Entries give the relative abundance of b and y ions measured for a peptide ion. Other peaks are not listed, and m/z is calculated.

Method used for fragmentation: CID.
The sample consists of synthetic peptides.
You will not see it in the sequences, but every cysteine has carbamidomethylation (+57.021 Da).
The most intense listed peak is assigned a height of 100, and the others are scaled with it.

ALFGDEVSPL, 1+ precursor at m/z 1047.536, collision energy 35
1) 415.255|1.0 = y4
2) 504.245|6.0 = b5
3) 544.298|3.0 = y5
4) 633.288|12.0 = b6
5) 716.346|2.0 = y7
6) 732.356|43.0 = b7
7) 819.388|100.0 = b8
8) 863.415|13.0 = y8
9) 916.441|5.0 = b9

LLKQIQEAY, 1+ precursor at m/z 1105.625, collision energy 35
1) 355.270|2.0 = b3
2) 483.329|18.0 = b4
3) 510.219|2.0 = y4
4) 596.413|24.0 = b5
5) 623.304|1.0 = y5
6) 724.472|17.0 = b6
7) 751.362|6.0 = y6
8) 853.514|42.0 = b7
9) 879.457|35.0 = y7
10) 924.551|100.0 = b8
11) 992.541|2.0 = y8

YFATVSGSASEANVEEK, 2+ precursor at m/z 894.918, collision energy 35
1) 276.155|1.0 = y2
2) 311.139|4.0 = b2
3) 382.176|4.0 = b3
4) 405.198|8.0 = y3
5) 483.224|3.0 = b4
6) 504.266|5.0 = y4
7) 582.292|8.0 = b5
8) 618.309|11.0 = y5
9) 653.810|1.0 = y13++
10) 669.324|3.0 = b6
11) 689.346|15.0 = y6
12) 704.334|4.0 = y14++
13) 726.346|1.0 = b7
14) 739.852|7.0 = y15++
15) 813.378|4.0 = b8
16) 818.389|13.0 = y7
17) 884.415|4.0 = b9
18) 905.421|32.0 = y8
19) 971.447|2.0 = b10
20) 976.458|19.0 = y9
21) 1063.490|15.0 = y10
22) 1100.490|4.0 = b11
23) 1120.512|42.0 = y11
24) 1171.527|5.0 = b12
25) 1207.544|100.0 = y12
26) 1285.570|3.0 = b13
27) 1306.612|16.0 = y13
28) 1384.638|14.0 = b14
29) 1407.660|11.0 = y14
30) 1478.697|5.0 = y15
31) 1513.681|4.0 = b15
32) 1642.723|3.0 = b16

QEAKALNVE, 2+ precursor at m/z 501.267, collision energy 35
1) 148.060|53.1 = y1
2) 229.124|6.1 = b4++
3) 247.129|87.7 = y2
4) 258.108|24.5 = b2
5) 329.146|10.2 = b3
6) 337.198|12.2 = y6++
7) 361.172|100.0 = y3
8) 372.716|26.5 = y7++
9) 378.206|10.2 = b7++
10) 427.740|73.5 = b8++
11) 437.237|8.2 = y8++
12) 457.241|18.4 = b4
13) 474.256|30.6 = y4
14) 528.278|14.3 = b5
15) 545.293|28.6 = y5
16) 641.362|28.6 = b6
17) 673.388|32.6 = y6
18) 744.425|71.4 = y7
19) 755.405|20.4 = b7
20) 854.473|24.5 = b8
21) 873.468|4.1 = y8

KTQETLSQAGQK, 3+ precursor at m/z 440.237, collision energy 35
1) 147.113|3.6 = y1
2) 202.119|3.6 = y4++
3) 230.150|1.8 = b2
4) 244.129|5.5 = b4++
5) 266.148|12.7 = y5++
6) 275.171|5.5 = y2
7) 294.653|12.7 = b5++
8) 309.664|72.7 = y6++
9) 332.193|92.7 = y3
10) 351.195|38.2 = b6++
11) 358.208|10.9 = b3
12) 366.206|12.7 = y7++
13) 394.711|58.2 = b7++
14) 403.230|96.4 = y4
15) 416.730|10.9 = y8++
16) 458.740|32.7 = b8++
17) 481.251|10.9 = y9++
18) 487.251|10.9 = b4
19) 494.259|100.0 = b9++
20) 522.770|10.9 = b10++
21) 531.289|49.1 = y5
22) 545.280|7.3 = y10++
23) 586.799|23.6 = b11++
24) 588.299|36.4 = b5
25) 595.804|7.3 = y11++
26) 618.321|78.2 = y6
27) 701.383|52.7 = b6
28) 731.405|7.3 = y7
29) 788.415|12.7 = b7
30) 916.473|1.8 = b8

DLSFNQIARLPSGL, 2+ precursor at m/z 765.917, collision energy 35
1) 276.155|1.0 = y3
2) 373.208|47.0 = y4
3) 486.292|24.0 = y5
4) 523.275|3.0 = b9++
5) 577.262|1.0 = b5
6) 579.817|3.0 = b10++
7) 608.346|3.0 = y11++
8) 628.343|5.0 = b11++
9) 642.393|29.0 = y6
10) 651.862|12.0 = y12++
11) 671.859|9.0 = b12++
12) 700.370|13.0 = b13++
13) 705.320|4.0 = b6
14) 713.430|23.0 = y7
15) 818.404|8.0 = b7
16) 826.515|9.0 = y8
17) 889.441|11.0 = b8
18) 954.573|3.0 = y9
19) 1045.542|32.0 = b9
20) 1068.616|6.0 = y10
21) 1158.627|100.0 = b10
22) 1215.684|1.0 = y11

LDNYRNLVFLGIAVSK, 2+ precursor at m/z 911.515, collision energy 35
1) 333.213|7.0 = y3
2) 404.250|13.0 = y4
3) 506.225|1.0 = b4
4) 517.334|3.0 = y5
5) 523.834|4.0 = y10++
6) 568.298|3.0 = b9++
7) 574.356|18.0 = y6
8) 624.840|16.0 = b10++
9) 653.351|19.0 = b11++
10) 658.906|3.0 = y12++
11) 662.326|5.0 = b5
12) 687.440|13.0 = y7
13) 709.893|7.0 = b12++
14) 740.438|5.0 = y13++
15) 745.412|14.0 = b13++
16) 776.369|15.0 = b6
17) 794.946|6.0 = b14++
18) 797.459|100.0 = y14++
19) 834.508|28.0 = y8
20) 838.462|5.0 = b15++
21) 854.973|14.0 = y15++
22) 889.453|18.0 = b7
23) 933.577|6.0 = y9
24) 988.521|38.0 = b8
25) 1046.661|3.0 = y10
26) 1135.589|22.0 = b9
27) 1160.704|6.0 = y11
28) 1248.674|40.0 = b10
29) 1305.695|18.0 = b11
30) 1316.805|3.0 = y12
31) 1418.779|32.0 = b12
32) 1489.816|26.0 = b13
33) 1588.885|31.0 = b14
34) 1675.917|8.0 = b15

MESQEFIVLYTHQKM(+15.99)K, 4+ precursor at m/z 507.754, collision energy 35
1) 261.090|5.0 = b2
2) 344.184|2.0 = y5++
3) 355.523|4.0 = y8+++
4) 388.546|13.0 = y9+++
5) 394.708|3.0 = y6++
6) 422.243|1.0 = y3
7) 426.241|9.0 = y10+++
8) 475.264|10.0 = y11+++
9) 476.181|22.0 = b4
10) 532.781|26.0 = y8++
11) 582.316|100.0 = y9++
12) 589.975|15.0 = y14+++
13) 605.224|16.0 = b5
14) 632.989|2.0 = y15+++
15) 638.858|50.0 = y10++
16) 687.361|1.0 = y5
17) 712.392|7.0 = y11++
18) 752.292|24.0 = b6
19) 776.913|2.0 = y12++
20) 865.376|11.0 = b7
21) 867.930|1.0 = b14++
22) 964.444|4.0 = b8

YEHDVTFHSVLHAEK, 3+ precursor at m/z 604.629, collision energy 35
1) 215.590|1.1 = b3++
2) 273.103|1.1 = b4++
3) 276.155|4.6 = y2
4) 293.113|9.2 = b2
5) 299.171|1.1 = y5++
6) 347.193|4.6 = y3
7) 348.706|2.3 = y6++
8) 392.222|1.1 = y7++
9) 430.172|11.5 = b3
10) 446.695|1.1 = b7++
11) 460.751|14.9 = y8++
12) 484.251|14.9 = y4
13) 515.225|23.0 = b8++
14) 534.285|4.6 = y9++
15) 545.199|10.3 = b4
16) 558.741|10.3 = b9++
17) 584.809|9.2 = y10++
18) 597.336|9.2 = y5
19) 634.343|12.6 = y11++
20) 644.267|4.6 = b5
21) 664.817|8.0 = b11++
22) 691.857|31.0 = y12++
23) 696.404|14.9 = y6
24) 733.347|6.9 = b12++
25) 745.315|3.4 = b6
26) 760.386|100.0 = y13++
27) 768.865|12.6 = b13++
28) 783.436|32.2 = y7
29) 824.908|12.6 = y14++
30) 833.386|36.8 = b14++
31) 892.384|10.3 = b7
32) 920.495|4.6 = y8

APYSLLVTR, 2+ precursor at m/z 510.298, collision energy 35
1) 169.097|8.0 = b2
2) 175.119|5.0 = y1
3) 276.167|14.0 = y2
4) 332.160|13.0 = b3
5) 375.235|32.0 = y3
6) 419.193|9.0 = b4
7) 426.253|23.0 = y7++
8) 474.779|100.0 = y8++
9) 488.319|67.0 = y4
10) 532.277|12.0 = b5
11) 601.403|30.0 = y5
12) 645.361|13.0 = b6
13) 688.435|49.0 = y6
14) 744.429|7.0 = b7
15) 845.477|2.0 = b8
16) 851.499|44.0 = y7
17) 948.551|1.0 = y8

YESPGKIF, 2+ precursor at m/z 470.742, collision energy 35
1) 166.086|6.0 = y1
2) 279.170|6.0 = y2
3) 281.173|2.0 = y5++
4) 293.113|70.0 = b2
5) 324.689|4.0 = y6++
6) 380.145|24.0 = b3
7) 388.203|2.0 = b7++
8) 464.287|2.0 = y4
9) 561.340|31.0 = y5
10) 648.372|100.0 = y6
11) 662.314|6.0 = b6
12) 775.398|11.0 = b7
13) 777.414|2.0 = y7

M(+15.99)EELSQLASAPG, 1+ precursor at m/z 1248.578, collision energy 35
1) 734.303|1.0 = b6
2) 843.457|1.0 = y9
3) 847.387|5.0 = b7
4) 918.424|15.0 = b8
5) 1005.456|11.0 = b9
6) 1076.493|100.0 = b10
7) 1173.546|7.0 = b11